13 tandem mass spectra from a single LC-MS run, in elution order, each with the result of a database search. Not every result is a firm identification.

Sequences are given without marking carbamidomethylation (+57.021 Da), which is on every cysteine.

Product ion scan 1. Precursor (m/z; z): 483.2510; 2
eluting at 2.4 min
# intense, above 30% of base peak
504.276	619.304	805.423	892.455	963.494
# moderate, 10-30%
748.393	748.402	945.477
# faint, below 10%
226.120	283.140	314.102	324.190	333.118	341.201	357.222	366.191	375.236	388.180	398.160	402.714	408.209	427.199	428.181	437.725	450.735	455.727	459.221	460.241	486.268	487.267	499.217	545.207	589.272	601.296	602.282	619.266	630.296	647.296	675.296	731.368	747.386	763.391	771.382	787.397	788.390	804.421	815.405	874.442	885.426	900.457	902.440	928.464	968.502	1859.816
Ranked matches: unidentified
Seems to contain ions of: ASGKDESIR/2 at m/z 481.75, with y3 375.24, b5 459.22, y4 504.28, y5 619.30, b7 675.30, y7 804.42

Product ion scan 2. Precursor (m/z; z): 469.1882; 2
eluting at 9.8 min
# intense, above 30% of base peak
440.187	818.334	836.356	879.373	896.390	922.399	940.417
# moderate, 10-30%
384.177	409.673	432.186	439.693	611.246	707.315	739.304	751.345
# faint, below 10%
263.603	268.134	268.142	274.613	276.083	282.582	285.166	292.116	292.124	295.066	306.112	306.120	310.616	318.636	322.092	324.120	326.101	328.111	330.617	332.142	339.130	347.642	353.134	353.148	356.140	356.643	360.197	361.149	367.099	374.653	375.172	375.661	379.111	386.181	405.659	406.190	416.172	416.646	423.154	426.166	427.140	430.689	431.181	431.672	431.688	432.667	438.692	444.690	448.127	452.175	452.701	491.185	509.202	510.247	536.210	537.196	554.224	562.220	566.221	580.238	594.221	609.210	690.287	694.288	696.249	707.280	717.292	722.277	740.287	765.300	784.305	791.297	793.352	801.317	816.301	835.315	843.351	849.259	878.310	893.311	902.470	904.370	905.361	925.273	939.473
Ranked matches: unassigned

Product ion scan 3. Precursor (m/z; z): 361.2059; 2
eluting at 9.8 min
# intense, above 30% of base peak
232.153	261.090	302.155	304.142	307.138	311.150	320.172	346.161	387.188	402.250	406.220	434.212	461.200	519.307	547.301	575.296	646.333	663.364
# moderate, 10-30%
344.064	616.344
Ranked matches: not identified

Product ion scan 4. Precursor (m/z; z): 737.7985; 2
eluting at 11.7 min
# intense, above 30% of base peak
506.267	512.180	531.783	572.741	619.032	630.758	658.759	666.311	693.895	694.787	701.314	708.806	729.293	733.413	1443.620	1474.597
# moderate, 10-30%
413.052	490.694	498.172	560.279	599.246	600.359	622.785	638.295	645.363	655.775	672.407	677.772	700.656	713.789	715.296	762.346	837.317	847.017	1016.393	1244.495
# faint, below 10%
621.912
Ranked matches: none found

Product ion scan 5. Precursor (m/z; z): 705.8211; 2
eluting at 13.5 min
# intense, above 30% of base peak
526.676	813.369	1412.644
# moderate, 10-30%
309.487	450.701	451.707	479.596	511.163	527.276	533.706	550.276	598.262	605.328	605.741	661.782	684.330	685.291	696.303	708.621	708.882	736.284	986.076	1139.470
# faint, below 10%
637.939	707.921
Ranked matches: unidentified

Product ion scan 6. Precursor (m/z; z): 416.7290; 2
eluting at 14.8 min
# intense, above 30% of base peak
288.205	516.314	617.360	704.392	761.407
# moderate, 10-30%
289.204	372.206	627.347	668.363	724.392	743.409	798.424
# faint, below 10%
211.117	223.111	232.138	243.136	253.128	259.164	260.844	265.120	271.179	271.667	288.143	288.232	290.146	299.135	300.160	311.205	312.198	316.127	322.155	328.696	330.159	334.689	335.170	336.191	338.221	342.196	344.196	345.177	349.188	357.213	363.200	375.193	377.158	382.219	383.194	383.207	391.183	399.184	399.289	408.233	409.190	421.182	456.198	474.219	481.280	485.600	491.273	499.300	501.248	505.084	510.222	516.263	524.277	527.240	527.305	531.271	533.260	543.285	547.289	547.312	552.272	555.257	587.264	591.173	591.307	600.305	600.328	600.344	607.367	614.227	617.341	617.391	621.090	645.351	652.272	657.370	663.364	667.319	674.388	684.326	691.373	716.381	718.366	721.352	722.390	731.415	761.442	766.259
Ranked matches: {"AGSTVEIR": "85%", "none of these": "15%"}
Source protein: Uncharacterized protein (CCNA_02913, A0A0H3CDE9)
Assigned peaks:
- 516.31: y4
- 617.36: y5
- 761.41: y7
- 704.39: y6
- 288.21: y2
- 743.41: y7-18
- 372.21: y7-18^2
- 345.18: GSTV internal
- 299.14: b4-18
- 527.24: b6-18
- 271.18: y2-17
- 600.33: y5-17

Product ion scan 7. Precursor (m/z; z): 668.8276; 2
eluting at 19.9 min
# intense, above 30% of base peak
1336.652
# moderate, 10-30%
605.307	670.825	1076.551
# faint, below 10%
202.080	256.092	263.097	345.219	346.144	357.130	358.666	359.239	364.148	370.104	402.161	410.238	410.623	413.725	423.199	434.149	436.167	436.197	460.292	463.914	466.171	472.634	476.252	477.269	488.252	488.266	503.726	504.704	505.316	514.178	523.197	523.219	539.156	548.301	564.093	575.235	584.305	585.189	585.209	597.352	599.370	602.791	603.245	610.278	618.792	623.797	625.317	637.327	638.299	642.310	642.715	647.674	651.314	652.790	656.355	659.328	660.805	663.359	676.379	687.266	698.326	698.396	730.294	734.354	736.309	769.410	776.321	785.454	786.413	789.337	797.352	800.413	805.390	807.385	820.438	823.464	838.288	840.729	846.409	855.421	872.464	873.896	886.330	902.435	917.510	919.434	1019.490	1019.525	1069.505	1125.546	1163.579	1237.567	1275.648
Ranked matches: none found
Seems to contain ions of: VCGFSSTHTALR/2 at m/z 668.33, with y3 359.24, y6 698.40, y8 872.46, y9 1019.53, y10 1076.55

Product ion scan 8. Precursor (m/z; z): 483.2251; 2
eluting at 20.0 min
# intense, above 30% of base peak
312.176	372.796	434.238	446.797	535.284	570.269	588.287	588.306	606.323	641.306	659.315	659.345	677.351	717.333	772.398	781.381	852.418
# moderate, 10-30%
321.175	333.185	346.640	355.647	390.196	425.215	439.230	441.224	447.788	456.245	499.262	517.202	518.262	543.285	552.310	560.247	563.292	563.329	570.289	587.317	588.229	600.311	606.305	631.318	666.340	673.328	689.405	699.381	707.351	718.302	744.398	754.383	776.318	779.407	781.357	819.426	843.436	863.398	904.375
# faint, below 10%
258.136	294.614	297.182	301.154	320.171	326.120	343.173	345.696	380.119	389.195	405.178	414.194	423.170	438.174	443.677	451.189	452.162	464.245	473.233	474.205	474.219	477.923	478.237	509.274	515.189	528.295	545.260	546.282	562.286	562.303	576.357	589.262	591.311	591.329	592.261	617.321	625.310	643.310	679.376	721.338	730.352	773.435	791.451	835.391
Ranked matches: {"TFEFEHR": "60%", "none of these": "40%"}
Assigned peaks:
- 717.33: y5
- 588.29: y4
- 570.27: y4-18
- 312.18: y2
- 441.22: y3
- 474.22: precursor-18^2
Likely also present: VHTSYALAATTTGR/3 at m/z 483.59, with b4 425.22, y4 434.24, y5 535.28, y6 606.32, b6 659.32, b7 772.40, b8 843.44

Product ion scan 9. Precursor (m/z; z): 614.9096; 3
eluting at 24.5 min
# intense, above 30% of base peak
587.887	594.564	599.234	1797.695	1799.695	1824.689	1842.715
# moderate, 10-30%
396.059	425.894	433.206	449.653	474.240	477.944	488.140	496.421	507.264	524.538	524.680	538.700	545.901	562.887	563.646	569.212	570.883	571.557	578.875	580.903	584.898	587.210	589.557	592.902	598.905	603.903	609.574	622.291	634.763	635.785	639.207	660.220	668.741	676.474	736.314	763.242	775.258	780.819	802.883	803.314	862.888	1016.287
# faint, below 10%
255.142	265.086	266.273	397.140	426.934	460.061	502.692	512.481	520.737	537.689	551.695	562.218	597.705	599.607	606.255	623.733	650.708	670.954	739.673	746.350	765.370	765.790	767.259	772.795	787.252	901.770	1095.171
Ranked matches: none found

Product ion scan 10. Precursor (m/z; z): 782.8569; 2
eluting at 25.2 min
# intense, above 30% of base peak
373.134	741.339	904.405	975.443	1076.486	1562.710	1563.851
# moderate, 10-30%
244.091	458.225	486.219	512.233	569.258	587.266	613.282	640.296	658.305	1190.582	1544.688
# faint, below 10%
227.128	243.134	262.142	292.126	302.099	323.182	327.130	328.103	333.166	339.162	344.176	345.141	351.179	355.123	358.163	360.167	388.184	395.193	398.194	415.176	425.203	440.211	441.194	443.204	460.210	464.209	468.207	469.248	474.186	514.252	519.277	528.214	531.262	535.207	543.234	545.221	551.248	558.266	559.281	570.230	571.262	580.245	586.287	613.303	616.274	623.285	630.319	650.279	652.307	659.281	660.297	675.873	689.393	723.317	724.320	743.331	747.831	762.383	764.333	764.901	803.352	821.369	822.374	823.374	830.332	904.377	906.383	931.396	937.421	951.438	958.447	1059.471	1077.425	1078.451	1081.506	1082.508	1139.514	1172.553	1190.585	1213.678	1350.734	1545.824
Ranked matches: unassigned
Seems to contain ions of: AGDELTAYQTSYDK/2 at m/z 781.35, with b3 244.09, y2 262.14, b4 373.13, y3 425.20, b5 486.22, y4 512.23, b6 587.27, y5 613.28, b7 658.31, y6 741.34, b8 821.37, y7 904.41, y8 975.44, y9 1076.49

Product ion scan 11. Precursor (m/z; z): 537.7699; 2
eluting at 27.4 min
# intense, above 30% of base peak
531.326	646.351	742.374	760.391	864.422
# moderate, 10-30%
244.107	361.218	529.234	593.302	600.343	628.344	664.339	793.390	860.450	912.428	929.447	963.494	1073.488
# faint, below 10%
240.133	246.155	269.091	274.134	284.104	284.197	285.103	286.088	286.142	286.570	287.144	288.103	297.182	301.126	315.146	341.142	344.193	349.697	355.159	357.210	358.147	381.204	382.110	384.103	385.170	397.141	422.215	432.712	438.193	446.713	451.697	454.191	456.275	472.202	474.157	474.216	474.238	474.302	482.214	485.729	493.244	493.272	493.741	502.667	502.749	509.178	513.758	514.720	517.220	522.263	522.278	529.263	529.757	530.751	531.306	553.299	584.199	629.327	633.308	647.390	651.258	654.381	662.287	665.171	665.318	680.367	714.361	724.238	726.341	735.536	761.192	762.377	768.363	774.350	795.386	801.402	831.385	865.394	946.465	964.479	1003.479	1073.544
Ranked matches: no peptide assigned

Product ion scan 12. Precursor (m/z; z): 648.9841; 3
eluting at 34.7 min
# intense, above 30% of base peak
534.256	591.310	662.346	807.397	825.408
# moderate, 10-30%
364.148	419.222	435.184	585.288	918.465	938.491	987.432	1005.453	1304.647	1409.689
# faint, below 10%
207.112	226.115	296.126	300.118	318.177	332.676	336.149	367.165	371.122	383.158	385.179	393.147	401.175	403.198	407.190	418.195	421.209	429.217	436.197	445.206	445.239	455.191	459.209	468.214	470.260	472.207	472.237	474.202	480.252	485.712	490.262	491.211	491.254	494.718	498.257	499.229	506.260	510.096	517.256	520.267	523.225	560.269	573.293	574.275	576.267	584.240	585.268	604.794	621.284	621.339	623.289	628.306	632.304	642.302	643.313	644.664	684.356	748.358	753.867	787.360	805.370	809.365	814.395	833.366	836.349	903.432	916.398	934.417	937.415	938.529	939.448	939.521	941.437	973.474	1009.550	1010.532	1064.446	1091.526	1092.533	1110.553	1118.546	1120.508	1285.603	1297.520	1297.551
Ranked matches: unassigned
Seems to contain ions of: AEYAVSPDTAIYATATGNK/3 at m/z 648.31, with y3 318.18, b3 364.15, y4 419.22, y5 490.26, b5 534.26, y6 591.31, b6 621.28, y7 662.35, y8 825.41, b8 833.37, b9 934.42, y9 938.49, b10 1005.45, y14 1409.69

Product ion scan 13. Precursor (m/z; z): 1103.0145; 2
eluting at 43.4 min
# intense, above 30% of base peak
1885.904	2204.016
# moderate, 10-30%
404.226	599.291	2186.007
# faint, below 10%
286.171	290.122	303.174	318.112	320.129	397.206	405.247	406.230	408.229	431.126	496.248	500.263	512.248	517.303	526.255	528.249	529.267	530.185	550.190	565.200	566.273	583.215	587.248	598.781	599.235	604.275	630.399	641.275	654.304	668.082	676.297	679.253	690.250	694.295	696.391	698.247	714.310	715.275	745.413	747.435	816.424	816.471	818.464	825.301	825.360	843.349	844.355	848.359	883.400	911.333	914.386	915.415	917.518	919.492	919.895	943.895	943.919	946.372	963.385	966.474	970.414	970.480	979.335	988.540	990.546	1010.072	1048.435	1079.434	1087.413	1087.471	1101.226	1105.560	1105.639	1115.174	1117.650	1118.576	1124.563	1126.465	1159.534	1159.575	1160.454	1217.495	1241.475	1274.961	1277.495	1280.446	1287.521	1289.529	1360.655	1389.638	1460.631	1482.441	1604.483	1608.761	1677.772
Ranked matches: {"DAM(+15.99)PIADDAGDEATADLLTQR": "70%", "none of these": "30%"}
Assigned peaks:
- 404.23: y3
- 630.40: y5
- 917.52: y8
- 988.54: y9
- 816.47: y7
- 303.17: y2
- 745.41: y6
- 517.30: y4
- 1360.66: y13

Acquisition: The biological source of the sample is Caulobacter vibrioides NA1000. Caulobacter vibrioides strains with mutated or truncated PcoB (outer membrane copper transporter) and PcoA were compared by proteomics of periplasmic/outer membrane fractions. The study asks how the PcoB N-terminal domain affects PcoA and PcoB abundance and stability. Conditions of this sample: strain: NA1000; medium: PYE. Proteins were cut into peptides with trypsin. The instrument used was timsTOF Pro.